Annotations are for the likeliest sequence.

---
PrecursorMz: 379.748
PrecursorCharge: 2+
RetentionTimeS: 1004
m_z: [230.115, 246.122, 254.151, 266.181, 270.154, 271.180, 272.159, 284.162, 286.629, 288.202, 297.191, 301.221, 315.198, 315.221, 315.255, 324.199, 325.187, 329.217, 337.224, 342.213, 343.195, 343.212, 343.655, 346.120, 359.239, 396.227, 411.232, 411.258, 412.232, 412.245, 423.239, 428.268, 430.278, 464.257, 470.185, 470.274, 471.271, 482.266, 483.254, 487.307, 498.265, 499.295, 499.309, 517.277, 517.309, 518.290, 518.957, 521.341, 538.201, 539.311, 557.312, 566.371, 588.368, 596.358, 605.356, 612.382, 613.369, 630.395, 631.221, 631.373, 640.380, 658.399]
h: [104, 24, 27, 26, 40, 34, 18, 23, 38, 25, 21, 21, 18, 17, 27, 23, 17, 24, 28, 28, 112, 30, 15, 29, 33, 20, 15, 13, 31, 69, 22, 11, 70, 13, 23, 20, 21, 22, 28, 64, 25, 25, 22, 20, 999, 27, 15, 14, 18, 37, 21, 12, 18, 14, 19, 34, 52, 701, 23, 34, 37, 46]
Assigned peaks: int(SAA) = 230.12, int(LSA-H2O) = 254.15, int(LSA) = 272.16, y2 = 288.20, a3 = 301.22, b3 = 329.22, y3-NH3 = 342.21, int(LSAA) = 343.20, y3 = 359.24, y4 = 430.28, y5-H2O = 499.30, y5 = 517.31, b6-H2O = 566.37, y6-H2O = 612.38, y6-NH3 = 613.37, y6 = 630.40
Match: KLSAALR, 99%
Modifications: none
Explained intensity: 66%
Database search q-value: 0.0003
Taxon: Caulobacter vibrioides
Observed mass: 757.481 Da
Residues the ladder does not order: L6-R7

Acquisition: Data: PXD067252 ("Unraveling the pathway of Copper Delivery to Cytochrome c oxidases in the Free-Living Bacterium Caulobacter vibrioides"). This one is from Caulobacter vibrioides NA1000. The sample: strain: NA1000; material: whole cells. enzyme=trypsin. Instrument of acquisition: timsTOF Pro.